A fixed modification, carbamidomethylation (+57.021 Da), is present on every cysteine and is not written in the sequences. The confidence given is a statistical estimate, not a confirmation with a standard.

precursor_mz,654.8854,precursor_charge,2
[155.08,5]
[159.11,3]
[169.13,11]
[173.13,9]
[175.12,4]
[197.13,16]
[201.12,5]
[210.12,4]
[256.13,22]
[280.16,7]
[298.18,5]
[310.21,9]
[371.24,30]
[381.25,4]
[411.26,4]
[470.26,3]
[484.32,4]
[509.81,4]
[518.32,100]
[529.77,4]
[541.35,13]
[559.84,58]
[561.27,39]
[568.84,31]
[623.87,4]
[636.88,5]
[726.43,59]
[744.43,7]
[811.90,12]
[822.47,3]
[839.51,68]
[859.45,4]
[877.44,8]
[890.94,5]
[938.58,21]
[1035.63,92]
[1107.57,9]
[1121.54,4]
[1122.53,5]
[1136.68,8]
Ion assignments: 175.12: y1 +R | 371.24: y3 +PV | 484.32: y4 +I | 541.35: y5 +G | 726.43: y7 +AN | 839.51: y8 +I | 938.58: y9 +V | 1035.63: y10 +P | 518.32: y10++ | 1136.68: y11 +T | 568.84: y11++ | 470.26: b5 | 509.81: y10-NH3++ | 559.84: y11-H2O++ | 155.08: b2-H2O | 256.13: b3-H2O | 169.13: int PV-CO | 197.13: int PV | 280.16: int TPV-H2O | 298.18: int TPV | 310.21: int PVI | 381.25: int PVIA | 411.26: int TPVI
Leading candidate: ATTPVIANGIPVR 99%
Molecular formula: C58H101N17O17
Mass error: +0.1 ppm
Intensity explained: 82%
Cleavages seen: 9 of 12
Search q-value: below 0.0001
Stretches of unproven order: A1-T2, A7-N8, P11-V12

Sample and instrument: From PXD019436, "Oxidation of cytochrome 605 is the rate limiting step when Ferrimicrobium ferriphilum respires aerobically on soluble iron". The sample is from Ferrimicrobium acidiphilum DSM 19497. Sample details: strain: DSM 19497; material: cells. enzyme=trypsin. Spectra were recorded on Orbitrap Fusion using HCD fragmentation.